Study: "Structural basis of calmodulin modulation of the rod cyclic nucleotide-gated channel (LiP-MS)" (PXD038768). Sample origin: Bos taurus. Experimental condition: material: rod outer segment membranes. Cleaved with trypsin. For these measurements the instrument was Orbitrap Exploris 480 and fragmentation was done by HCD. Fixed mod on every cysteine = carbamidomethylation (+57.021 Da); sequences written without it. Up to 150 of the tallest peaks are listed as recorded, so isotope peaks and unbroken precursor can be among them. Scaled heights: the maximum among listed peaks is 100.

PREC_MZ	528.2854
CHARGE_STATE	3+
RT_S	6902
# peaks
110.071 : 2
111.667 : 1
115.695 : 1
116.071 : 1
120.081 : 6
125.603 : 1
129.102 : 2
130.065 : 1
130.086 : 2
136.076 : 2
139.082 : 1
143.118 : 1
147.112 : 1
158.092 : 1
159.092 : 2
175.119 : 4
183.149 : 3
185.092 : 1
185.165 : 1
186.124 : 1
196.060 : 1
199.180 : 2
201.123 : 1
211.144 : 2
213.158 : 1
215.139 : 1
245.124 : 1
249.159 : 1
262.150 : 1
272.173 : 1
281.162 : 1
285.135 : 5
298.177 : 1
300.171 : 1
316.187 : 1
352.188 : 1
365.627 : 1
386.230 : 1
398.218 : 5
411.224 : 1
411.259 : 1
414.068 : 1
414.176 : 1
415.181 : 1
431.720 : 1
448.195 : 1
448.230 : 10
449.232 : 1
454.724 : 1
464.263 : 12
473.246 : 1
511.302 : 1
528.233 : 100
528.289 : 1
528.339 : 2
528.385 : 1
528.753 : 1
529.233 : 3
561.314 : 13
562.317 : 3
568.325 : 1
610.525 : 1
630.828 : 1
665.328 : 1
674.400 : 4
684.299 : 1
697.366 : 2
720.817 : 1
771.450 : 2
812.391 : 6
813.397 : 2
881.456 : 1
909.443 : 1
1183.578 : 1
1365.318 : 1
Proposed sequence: FHLLGEDPLLWSR
Reliability: 99%
Other contenders: n/a
PTMs: none; Elemental formula: C75H111N19O19; Calculated mass: 1581.8304 Da; Bonds covered: 11 of 12; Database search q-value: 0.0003; Protein: RP1 like 1 (RP1L1, E1BN32); Protein's organism: Bos taurus; Neutral mass: 1581.834 Da; Order taken from the database: F1-H2
Fragment ions:
175.12 → y1
262.15 → y2
448.23 → y3
561.31 → y4
281.16 → y4^2
674.40 → y5
771.45 → y6
386.23 → y6^2
285.14 → b2
398.22 → b3
511.30 → b4
568.33 → b5
697.37 → b6
812.39 → b7
909.44 → b8
158.09 → y1-NH3
245.12 → y2-NH3
881.46 → a8
183.15 → int PL-CO
211.14 → int PL
300.17 → int LW
415.18 → int LGED
110.07 → imm. H
120.08 → imm. F
159.09 → imm. W
449.23 → y3 iso1
562.32 → y4 iso1
813.40 → b7 iso1